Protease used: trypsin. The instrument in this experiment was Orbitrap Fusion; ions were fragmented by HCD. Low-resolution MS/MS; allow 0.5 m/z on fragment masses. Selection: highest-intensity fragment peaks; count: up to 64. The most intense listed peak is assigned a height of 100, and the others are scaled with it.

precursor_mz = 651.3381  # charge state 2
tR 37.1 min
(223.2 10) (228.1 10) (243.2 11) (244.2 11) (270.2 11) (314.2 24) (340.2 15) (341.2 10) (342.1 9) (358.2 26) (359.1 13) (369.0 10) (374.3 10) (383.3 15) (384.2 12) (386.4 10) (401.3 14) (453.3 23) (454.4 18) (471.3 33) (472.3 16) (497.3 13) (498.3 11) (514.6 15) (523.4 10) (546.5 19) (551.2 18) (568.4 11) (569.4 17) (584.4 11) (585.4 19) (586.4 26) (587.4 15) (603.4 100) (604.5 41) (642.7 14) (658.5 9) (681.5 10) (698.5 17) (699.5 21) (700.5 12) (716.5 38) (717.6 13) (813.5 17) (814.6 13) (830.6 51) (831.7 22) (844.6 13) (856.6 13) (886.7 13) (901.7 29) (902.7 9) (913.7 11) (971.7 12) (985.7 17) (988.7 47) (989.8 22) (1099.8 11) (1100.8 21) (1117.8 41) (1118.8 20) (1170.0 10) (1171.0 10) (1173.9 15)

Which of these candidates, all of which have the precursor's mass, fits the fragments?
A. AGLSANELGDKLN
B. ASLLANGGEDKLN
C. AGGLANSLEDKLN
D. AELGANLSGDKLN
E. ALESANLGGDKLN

ALESANLGGDKLN, candidate E. b and y ions matched: 9 for A, 4 for B, 6 for C, 8 for D and 17 for E.

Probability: 99%
Explained peaks: b_3 at 314.2, y_3 at 374.3, b_4-H2O at 383.3, b_4 at 401.3, y_4-H2O at 471.3, y_5 at 546.5, b_6-H2O at 568.4, b_6-NH3 at 569.4, b_6 at 586.4, y_6 at 603.4, y_6 M+1 at 604.5, precursor-H2O^2+ at 642.7, b_7-H2O at 681.5, y_7-H2O at 698.5, b_7 at 699.5, b_7 M+1 at 700.5, y_7 at 716.5, y_7 M+1 at 717.6, b_9 at 813.5, y_8 at 830.6, y_8 M+1 at 831.7, y_9 at 901.7, y_9 M+1 at 902.7, y_10 at 988.7, y_10 M+1 at 989.8, y_11 at 1117.8, y_11 M+1 at 1118.8